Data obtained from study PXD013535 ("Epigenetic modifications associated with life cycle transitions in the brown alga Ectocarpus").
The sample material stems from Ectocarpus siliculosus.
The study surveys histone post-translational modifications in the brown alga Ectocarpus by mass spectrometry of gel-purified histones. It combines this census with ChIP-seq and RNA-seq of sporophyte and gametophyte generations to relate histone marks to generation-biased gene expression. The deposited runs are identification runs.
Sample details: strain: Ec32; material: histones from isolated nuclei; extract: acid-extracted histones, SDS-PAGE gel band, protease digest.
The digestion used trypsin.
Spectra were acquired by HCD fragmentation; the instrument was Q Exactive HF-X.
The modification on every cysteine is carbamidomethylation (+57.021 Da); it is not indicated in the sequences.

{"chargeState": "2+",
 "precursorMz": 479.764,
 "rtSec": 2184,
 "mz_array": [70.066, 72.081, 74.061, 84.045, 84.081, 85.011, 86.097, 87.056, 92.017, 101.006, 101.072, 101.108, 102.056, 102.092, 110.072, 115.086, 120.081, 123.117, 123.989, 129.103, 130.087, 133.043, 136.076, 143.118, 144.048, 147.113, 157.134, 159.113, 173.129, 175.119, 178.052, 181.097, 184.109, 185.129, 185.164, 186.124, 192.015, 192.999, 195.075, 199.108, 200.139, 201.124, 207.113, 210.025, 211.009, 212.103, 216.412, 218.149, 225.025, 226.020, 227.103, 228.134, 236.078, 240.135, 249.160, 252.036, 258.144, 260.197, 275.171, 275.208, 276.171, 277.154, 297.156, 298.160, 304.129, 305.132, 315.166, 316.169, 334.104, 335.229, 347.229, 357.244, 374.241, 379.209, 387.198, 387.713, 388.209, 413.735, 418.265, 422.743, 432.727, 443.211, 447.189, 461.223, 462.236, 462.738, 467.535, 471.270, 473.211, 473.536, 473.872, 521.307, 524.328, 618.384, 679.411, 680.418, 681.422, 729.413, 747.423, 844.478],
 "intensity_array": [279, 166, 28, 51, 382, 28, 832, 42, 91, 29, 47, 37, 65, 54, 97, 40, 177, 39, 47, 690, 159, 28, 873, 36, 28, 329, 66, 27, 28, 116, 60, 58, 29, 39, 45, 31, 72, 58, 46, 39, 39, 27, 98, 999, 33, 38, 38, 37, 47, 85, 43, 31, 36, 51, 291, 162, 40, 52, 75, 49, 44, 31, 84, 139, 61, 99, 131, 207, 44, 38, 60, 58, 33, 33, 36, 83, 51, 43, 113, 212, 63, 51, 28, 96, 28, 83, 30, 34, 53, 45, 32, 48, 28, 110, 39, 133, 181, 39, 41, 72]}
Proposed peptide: NPESLASIK
Confidence: very strong, 99%
Next best: none
PTMs: none
Chemical formula: C41H71N11O15
Intensity explained: 36%
Bonds covered: 7 of 8
Source protein: Ubiquitin-protein ligase (Esi_0086_0094, D7G818)
Position in protein: 331-339
Protein's organism: Ectocarpus siliculosus
Measured neutral mass: 957.513 Da
Interpreted peaks:
- 70.066: imm P
- 84.045: imm E-H2O
- 84.081: imm K-NH3
- 86.097: imm L/I
- 87.056: a_1
- 101.108: imm K
- 102.056: imm E
- 129.103: y_1-H2O
- 130.087: y_1-NH3
- 147.113: y_1
- 184.109: a_2
- 195.075: b_2-NH3
- 201.124: y_4-NH3²⁺
- 212.103: b_2
- 260.197: y_2
- 347.229: y_3
- 413.735: y_8-H2O²⁺
- 418.265: y_4
- 422.743: y_8²⁺
- 618.384: y_6
- 729.413: y_7-H2O
- 747.423: y_7
- 844.478: y_8